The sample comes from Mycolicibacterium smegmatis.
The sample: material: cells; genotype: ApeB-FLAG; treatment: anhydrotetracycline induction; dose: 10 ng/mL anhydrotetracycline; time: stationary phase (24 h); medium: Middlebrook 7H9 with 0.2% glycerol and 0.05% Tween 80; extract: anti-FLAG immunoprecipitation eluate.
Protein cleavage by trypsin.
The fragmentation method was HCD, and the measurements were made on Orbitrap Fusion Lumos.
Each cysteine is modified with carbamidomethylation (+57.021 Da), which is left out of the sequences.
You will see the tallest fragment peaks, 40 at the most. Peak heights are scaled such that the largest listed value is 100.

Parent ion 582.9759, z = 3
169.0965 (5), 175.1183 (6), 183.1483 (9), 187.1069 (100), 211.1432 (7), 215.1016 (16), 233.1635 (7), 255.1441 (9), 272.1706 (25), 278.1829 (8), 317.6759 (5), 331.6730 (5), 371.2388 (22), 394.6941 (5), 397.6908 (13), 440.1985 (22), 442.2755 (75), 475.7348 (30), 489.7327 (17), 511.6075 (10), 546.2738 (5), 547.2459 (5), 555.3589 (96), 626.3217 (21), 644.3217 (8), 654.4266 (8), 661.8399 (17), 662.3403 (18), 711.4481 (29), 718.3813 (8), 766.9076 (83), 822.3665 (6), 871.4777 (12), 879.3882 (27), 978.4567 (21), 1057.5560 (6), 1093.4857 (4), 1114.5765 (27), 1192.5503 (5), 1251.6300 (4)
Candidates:
  DVPIAHGWCGVLAVPR	almost certain
Molecular formula: C79H123N23O20S | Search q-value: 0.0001 | Neutral mass: 1745.906 Da | Residues the ladder does not order: D1-V2
Fragment annotation: 175.1183: y1; 272.1706: y2; 371.2388: y3; 442.2755: y4; 555.3589: y5; 278.1829: y5^2; 654.4266: y6; 711.4481: y7; 871.4777: y8; 1057.5560: y9; 1114.5765: y10; 1251.6300: y11; 626.3217: y11^2; 661.8399: y12^2; 718.3813: y13^2; 766.9076: y14^2; 511.6075: y14^3; 215.1016: b2; 1093.4857: b10; 547.2459: b10^2; 1192.5503: b11; 255.1441: y2-NH3; 644.3217: b12-H2O^2; 187.1069: a2; 183.1483: internal PI-CO; 211.1432: internal PI; 662.3403: internal PIAHGW